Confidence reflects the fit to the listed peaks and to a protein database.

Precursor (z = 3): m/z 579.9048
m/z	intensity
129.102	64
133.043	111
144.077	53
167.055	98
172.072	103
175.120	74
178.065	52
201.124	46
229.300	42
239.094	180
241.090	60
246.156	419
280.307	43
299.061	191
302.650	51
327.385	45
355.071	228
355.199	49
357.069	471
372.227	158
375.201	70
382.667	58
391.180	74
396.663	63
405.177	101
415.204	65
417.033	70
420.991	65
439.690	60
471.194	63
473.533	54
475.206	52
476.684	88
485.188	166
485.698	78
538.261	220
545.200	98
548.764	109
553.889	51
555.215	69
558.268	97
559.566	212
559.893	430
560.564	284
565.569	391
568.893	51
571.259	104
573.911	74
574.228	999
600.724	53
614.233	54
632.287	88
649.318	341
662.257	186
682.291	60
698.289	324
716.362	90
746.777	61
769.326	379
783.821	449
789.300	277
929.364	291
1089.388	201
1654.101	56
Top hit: (+43.01)-QSRPHC(+57.02)C(+57.02)AC(+57.02)YEAR
Match probability: 99%
Monoisotopic mass: 1736.6930 Da | Mass error: -0.2 ppm | Species: Homo sapiens | Measured neutral mass: 1736.693 Da | Order not fixed by the main ion series: S2-R3, P4-H5
Identified fragments:
133.043: Imm-C(cam)
144.077: a1
172.072: b1
175.120: y1
241.090: b2-H2O
246.156: y2
375.201: y3
396.663: b6-NH3 2+
405.177: b6 2+
415.204: b3
476.684: b7-NH3 2+
485.188: b7 2+
538.261: y4
545.200: y8 2+
574.228: parent-NH3 3+
600.724: b9 2+
632.287: b5-NH3
649.318: b5
662.257: y10 2+
698.289: y5
746.777: b11 2+
769.326: y6
783.821: y12 2+
929.364: y7
1089.388: y8

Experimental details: Taxonomy: Homo sapiens. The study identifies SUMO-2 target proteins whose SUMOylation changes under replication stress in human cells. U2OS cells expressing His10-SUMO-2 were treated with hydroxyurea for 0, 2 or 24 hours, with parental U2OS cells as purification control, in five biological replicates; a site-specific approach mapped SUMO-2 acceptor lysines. Sample conditions: strain: U2OS; extract: His10-SUMO-2 conjugate purification (denaturing). The proteins underwent trypsin digestion. The technique used to fragment the peptides was HCD.